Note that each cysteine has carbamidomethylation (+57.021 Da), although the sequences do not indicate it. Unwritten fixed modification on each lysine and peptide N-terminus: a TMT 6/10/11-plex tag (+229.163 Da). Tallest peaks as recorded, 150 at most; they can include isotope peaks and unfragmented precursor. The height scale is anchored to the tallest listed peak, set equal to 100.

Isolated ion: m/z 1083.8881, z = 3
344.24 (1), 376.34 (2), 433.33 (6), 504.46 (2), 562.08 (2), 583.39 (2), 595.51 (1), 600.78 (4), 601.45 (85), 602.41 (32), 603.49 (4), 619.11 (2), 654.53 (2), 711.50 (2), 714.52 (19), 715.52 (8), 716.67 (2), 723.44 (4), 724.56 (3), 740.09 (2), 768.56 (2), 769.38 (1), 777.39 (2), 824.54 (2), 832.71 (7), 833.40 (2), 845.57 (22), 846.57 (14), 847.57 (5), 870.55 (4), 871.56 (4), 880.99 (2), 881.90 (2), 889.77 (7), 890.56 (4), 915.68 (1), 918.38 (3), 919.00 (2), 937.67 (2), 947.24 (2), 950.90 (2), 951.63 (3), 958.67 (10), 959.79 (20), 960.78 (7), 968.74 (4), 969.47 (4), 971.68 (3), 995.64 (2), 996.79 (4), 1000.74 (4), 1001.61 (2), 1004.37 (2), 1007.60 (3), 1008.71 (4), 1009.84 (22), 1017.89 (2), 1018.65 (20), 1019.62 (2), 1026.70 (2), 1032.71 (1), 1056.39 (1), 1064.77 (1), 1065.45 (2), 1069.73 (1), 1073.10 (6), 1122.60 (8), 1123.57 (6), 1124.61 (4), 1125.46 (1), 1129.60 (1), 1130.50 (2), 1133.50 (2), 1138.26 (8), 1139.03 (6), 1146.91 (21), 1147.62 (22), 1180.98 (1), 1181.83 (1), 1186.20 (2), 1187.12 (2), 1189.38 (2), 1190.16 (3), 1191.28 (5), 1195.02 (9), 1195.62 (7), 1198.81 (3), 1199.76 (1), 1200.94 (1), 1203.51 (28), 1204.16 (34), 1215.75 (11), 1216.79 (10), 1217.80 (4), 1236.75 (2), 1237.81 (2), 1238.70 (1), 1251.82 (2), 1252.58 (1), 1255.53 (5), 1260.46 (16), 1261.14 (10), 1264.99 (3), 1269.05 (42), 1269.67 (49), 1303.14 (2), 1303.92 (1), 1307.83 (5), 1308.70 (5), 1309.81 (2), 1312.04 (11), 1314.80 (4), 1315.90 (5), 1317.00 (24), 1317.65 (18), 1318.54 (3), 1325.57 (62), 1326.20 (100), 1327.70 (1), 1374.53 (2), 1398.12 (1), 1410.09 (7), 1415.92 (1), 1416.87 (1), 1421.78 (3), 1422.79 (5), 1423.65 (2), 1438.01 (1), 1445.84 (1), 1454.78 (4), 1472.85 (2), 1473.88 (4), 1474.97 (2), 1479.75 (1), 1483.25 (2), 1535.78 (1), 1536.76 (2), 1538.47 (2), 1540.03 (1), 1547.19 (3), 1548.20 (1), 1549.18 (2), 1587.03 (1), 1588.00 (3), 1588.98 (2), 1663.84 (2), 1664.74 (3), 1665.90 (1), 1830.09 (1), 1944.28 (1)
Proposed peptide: GGPPGQFHDNANGGQNGTVQEIMIPAGK (99%)
PTMs: only the fixed ones; Molecular formula: C134[13C]8H223N39[15N]2O44S; Error: +0.7 ppm; Taxon: Homo sapiens; Precursor neutral mass: 3248.642 Da; Stretches of unproven order: G1-Q6, H8-D9, N10-A11, N16-T18, Q20-E21, P25-A26, G27-K28
Peak identities: y4 (601.45); b24²⁺ (1325.57); b23²⁺ (1269.05); y4+i (602.41); b22²⁺ (1203.51); y6 (845.57); b21²⁺ (1146.91); b18-H2O²⁺ (959.79); y5 (714.52); y6+i (846.57); y9 (1215.75); y7 (958.67); y9+i (1216.79); y5+i (715.52); b9 (1122.60); b20-H2O²⁺ (1073.10); b9+i (1123.57); y2 (433.33); b11 (1307.83); b18²⁺ (968.74); b7 (870.55); b6 (723.44); y10 (1314.80); y12-H2O (1454.78); y9-NH3 (1198.81); b12 (1421.78); b6+i (724.56); b12²⁺ (711.50); y4-H2O (583.39); b13²⁺ (740.09); b15 (1663.84); y9-NH3+i (1199.76); b14 (1535.78)

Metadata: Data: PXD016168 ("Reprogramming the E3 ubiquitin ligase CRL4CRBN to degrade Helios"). This one is from Homo sapiens. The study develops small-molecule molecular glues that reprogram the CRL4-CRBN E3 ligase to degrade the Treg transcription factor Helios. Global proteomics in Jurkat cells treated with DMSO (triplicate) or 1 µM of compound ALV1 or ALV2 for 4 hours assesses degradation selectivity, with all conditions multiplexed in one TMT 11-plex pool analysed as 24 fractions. The protease here was trypsin. Tandem mass spectra were obtained on Orbitrap Fusion Lumos by means of CID fragmentation. MS2 resolution: low (0.5 m/z tolerance).